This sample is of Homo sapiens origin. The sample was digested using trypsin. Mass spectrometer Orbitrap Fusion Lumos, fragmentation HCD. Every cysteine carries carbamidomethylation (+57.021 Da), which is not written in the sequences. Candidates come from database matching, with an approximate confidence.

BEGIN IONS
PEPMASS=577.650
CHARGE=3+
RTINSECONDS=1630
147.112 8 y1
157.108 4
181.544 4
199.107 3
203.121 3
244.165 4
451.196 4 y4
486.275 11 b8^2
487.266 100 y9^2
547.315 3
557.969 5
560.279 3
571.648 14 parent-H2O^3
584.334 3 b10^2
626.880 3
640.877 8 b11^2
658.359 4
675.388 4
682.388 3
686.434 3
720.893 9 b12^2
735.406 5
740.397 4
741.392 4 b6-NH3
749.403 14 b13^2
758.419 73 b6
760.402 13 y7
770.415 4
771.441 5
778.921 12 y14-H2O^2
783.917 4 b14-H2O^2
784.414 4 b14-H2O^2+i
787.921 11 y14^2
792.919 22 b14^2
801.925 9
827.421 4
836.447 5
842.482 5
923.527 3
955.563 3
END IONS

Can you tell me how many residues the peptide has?
The peptide is 15 residues long.

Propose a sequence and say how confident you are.
RPIYIDGRPVLCGSK [0.99]

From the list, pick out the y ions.
y1, y4, y7, y9 and y14.

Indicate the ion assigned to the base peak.
What appears at m/z 487.266 is y9^2, namely the last 9 residues (GRPVLCGSK), charge 2+.